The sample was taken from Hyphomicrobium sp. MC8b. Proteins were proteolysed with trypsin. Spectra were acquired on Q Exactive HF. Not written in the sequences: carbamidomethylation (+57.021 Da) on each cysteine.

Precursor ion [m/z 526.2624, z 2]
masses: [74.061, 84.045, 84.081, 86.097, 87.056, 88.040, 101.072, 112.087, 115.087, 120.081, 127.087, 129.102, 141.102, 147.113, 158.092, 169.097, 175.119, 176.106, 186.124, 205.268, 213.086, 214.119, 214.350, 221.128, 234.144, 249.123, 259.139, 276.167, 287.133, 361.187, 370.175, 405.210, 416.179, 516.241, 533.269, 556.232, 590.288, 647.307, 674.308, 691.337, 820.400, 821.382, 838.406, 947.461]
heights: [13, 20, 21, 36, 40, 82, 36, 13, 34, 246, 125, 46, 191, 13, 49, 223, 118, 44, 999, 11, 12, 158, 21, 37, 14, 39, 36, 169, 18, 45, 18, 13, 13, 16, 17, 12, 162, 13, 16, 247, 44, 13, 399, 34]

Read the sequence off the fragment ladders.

Precursor at m/z 526.2624 and 2+, hence neutral mass 1050.510 Da.

y fragments, read from the C-terminus, starting with one water and one proton (19.018):
y1 175.119: +156.101 = R
y2 276.167: +101.048 = T
y3 405.210: +129.043 = E
y4 533.269: +128.059 = Q
y5 590.288: +57.019 = G
y6 691.337: +101.049 = T
y7 838.406: +147.069 = F
Last y -> MH+ (whole peptide): 213.11 = a gap consistent with G + R, or N + V

We read the b series from the N-terminus, starting from a proton (1.007):
b2 214.119: +213.112 = a gap consistent with G + R, or N + V
b3 361.187: +147.068 = F

Reading, N- to C-terminus: [213.112 Da]FTGQETR (unresolved stretches are given as masses).

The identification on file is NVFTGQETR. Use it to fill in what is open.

- NV: calculated 213.111, observed 213.112
Whole peptide: calculated 1050.509 Da, measured 1050.510.

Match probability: 99%
Assignments:
186.124  a2
838.406  y7
691.337  y6
120.081  immonium F
276.167  y2
590.288  y5
214.119  b2
175.119  y1
158.092  y1-NH3
361.187  b3
820.400  y7-H2O
87.056  a1
249.123  int FT
221.128  int FT-CO
259.139  y2-NH3
101.072  immonium Q
84.045  immonium E-H2O
287.133  y5-NH3++
533.269  y4
674.308  y6-NH3
516.241  y4-NH3
405.210  y3
821.382  y7-NH3
112.087  immonium R-NH3
74.061  immonium T
416.179  int TGQE